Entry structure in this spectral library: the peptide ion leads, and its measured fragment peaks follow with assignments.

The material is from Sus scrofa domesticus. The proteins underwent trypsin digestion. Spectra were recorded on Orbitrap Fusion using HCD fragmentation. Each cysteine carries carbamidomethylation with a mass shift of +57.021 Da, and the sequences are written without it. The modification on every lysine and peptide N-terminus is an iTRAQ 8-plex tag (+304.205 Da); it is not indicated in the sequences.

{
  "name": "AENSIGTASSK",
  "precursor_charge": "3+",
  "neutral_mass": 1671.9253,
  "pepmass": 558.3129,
  "peak_list": {"110.072": 7,"131.082": [7, "int GT-CO"],"139.087": 9,"141.066": [8, "int GT-H2O"],"141.094": 16,"143.102": 15,"145.099": 11,"145.110": 6,"147.110": 17,"149.117": 8,"153.107": 11,"157.061": 4,"157.097": 5,"159.077": [11, "int GT"],"159.104": 9,"161.111": 5,"173.093": [6, "int TA"],"173.129": 4,"175.120": 6,"184.072": 5,"184.109": 9,"201.180": 25,"203.184": 32,"205.191": 18,"212.103": 8,"219.191": 22,"221.194": 27,"221.638": 9,"223.201": 13,"286.159": 7,"305.208": 20,"310.169": 4,"321.678": 5,"323.220": 5,"339.686": 5,"344.680": 33,"353.685": 25,"376.245": [50, "b(1)"],"387.225": 7,"387.719": 9,"442.267": 4,"451.314": [46, "y(1)"],"477.295": [6, "a(2)"],"505.288": [44, "b(2)"],"538.346": [41, "y(2)"],"589.357": 5,"591.334": [4, "a(3)"],"605.390": 4,"607.372": [4, "y(3)-H2O"],"619.331": [57, "b(3)"],"625.378": [58, "y(3)"],"678.369": [21, "a(4)"],"688.353": [59, "b(4)-H2O"],"696.416": [18, "y(4)"],"705.364": 5,"706.363": [100, "b(4)"],"791.453": [7, "a(5)"],"797.464": [5, "y(5)"],"801.437": [8, "b(5)-H2O"],"819.450": [15, "b(5)"],"836.476": [12, "y(6)-H2O"],"854.486": [20, "y(6)"],"876.470": [17, "b(6)"],"959.508": [11, "b(7)-H2O"]}
}
P(correct): 99%

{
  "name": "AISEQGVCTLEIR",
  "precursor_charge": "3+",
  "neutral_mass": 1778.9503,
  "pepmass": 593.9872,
  "peak_list": {"129.066": 6,"129.103": 9,"133.043": [12, "C(cam) immonium"],"141.094": 8,"143.102": 5,"147.110": 8,"149.117": 3,"153.107": 4,"158.093": [7, "y(1)-NH3"],"171.077": 6,"175.119": [26, "y(1)"],"186.088": [4, "int QG"],"189.088": [7, "int SE-CO"],"199.072": [7, "int SE-H2O"],"201.181": 5,"203.184": 7,"215.140": [6, "int TL"],"217.083": [11, "int SE"],"219.191": 4,"221.195": 7,"234.088": [4, "int CT-CO"],"240.098": 6,"243.134": [4, "int LE"],"244.075": [4, "int CT-H2O"],"262.086": [7, "int CT"],"271.177": [7, "y(2)-NH3"],"279.679": 5,"288.204": [39, "y(2)"],"304.225": 4,"305.207": 10,"344.197": 4,"348.250": [7, "a(1)"],"357.160": [5, "int CTL-H2O"],"375.171": [4, "int CTL"],"375.245": 5,"376.245": [100, "b(1)"],"417.246": [13, "y(3)"],"445.745": [10, "y(7) 2+"],"451.314": 7,"461.335": [10, "a(2)"],"489.329": [51, "b(2)"],"504.214": [5, "int CTLE"],"530.332": [16, "y(4)"],"548.367": [4, "a(3)"],"558.351": [26, "b(3)-H2O"],"576.362": [22, "b(3)"],"608.315": 4,"631.379": [27, "y(5)"],"659.361": 4,"677.409": [7, "a(4)"],"682.389": 6,"687.394": [6, "b(4)-H2O"],"705.405": [20, "b(4)"],"722.431": 4,"773.399": [4, "y(6)-H2O"],"774.388": [6, "y(6)-NH3"],"791.409": [69, "y(6)"],"833.464": [10, "b(5)"],"873.461": [4, "b(6)-NH3"],"884.494": 4,"890.484": [37, "b(6)"],"947.499": [30, "y(8)"],"1058.534": [6, "y(9)-NH3"],"1075.557": [5, "y(9)"]}
}
P(correct): 99%